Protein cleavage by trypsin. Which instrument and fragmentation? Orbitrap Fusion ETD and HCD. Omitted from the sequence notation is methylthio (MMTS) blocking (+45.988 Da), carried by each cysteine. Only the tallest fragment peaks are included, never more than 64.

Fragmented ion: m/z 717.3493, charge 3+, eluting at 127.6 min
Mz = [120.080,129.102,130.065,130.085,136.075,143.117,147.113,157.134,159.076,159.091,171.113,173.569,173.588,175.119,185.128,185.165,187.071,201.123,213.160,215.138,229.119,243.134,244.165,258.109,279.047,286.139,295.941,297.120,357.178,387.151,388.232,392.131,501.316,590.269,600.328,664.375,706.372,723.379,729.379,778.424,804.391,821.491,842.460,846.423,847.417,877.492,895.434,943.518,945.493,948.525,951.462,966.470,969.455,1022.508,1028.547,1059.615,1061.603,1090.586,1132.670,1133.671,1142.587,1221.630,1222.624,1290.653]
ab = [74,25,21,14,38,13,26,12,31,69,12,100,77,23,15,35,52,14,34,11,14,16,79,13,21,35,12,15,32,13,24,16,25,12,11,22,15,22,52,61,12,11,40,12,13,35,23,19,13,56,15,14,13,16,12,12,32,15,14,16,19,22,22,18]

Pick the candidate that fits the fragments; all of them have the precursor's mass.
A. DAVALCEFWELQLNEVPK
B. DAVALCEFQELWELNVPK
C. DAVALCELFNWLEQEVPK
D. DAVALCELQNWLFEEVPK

DAVALCELFNWLEQEVPK, listed as C. Counting the matched b and y ions gives 5 for A, 5 for B, 10 for C and 5 for D.

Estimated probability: 99%
Fragment annotation: 147.113 is y1; 244.165 is y2; 600.328 is y5; 729.379 is y6; 842.460 is y7; 1028.547 is y8; 1142.587 is y9; 187.071 is b2; 286.139 is b3; 357.178 is b4; 129.102 is y1-H2O; 130.085 is y1-NH3; 159.076 is a2; 387.151 is internal EQE; 392.131 is internal LCE; 120.080 is F immonium; 159.091 is W immonium
Likely interfering peptide: EANFEENWAIAVNYLAAAR (3+), giving 175.119 is y1; 388.232 is y4; 501.316 is y5; 664.375 is y6; 778.424 is y7; 877.492 is y8; 948.525 is y9; 1061.603 is y10